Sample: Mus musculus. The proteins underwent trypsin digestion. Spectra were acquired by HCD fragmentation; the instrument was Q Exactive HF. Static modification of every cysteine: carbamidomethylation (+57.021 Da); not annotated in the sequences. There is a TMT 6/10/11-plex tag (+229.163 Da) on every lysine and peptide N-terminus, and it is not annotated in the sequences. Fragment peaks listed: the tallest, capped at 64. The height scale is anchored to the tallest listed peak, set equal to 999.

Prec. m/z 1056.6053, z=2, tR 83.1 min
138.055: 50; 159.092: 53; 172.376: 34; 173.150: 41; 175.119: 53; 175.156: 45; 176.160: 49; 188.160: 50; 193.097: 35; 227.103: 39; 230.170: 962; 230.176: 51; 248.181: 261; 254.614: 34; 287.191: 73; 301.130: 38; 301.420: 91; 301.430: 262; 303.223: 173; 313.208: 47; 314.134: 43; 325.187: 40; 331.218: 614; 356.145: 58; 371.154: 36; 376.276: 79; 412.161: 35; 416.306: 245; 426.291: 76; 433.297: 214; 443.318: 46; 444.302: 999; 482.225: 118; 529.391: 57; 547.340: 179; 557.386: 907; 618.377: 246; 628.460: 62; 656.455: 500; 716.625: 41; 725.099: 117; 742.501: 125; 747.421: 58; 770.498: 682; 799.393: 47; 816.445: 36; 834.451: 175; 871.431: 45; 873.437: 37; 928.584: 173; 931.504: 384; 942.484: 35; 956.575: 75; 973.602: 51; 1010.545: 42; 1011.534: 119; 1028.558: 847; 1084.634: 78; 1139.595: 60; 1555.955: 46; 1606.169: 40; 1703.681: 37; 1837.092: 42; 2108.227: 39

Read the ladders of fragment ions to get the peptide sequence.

The precursor's neutral mass is 2111.196 Da, given m/z 1056.6053 and charge 2+.

y series from the C-terminal end, starting value H2O + H+ (19.018):
y1 376.276: +357.258 = K(+229.16)
y2 433.297: +57.021 = G
y3 547.340: +114.043 = N
y4 618.377: +71.037 = A
y5 747.421: +129.044 = E
y6 834.451: +87.030 = S
y7 931.504: +97.053 = P
y8 1028.558: +97.054 = P
MH+ - last y ion: 1083.65 = residues left unassigned

b ladder as read from the N-terminus, with a proton (1.007) as the base:
b1 331.218: +330.211 = T with the terminal +229.16
b2 444.302: +113.084 = L/I
b3 557.386: +113.084 = L/I
b4 656.455: +99.069 = V
b5 770.498: +114.043 = N
b6 956.575: +186.077 = W
b7 1084.634: +128.059 = Q

The peptide that matches is TIIVNWQPPSEANGK, with a calculated mass of 2111.178 Da. These steps cannot tell L from I.

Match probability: 0.90
Ion assignments:
imm W: 159.092
tag ion: 230.170
internal NW: 301.130
a1: 303.223
internal PSE: 314.134
b1: 331.218
y1: 376.276
a2: 416.306
b2-H2O: 426.291
y2: 433.297
b2: 444.302
internal PPSEA: 482.225
a3: 529.391
y3: 547.340
b3: 557.386
y4: 618.377
a4: 628.460
b4: 656.455
a5: 742.501
y5: 747.421
b5: 770.498
y6-H2O: 816.445
y6: 834.451
a6: 928.584
y7: 931.504
b6: 956.575
y8-H2O: 1010.545
y8-NH3: 1011.534
y8: 1028.558
b7: 1084.634
y9-NH3: 1139.595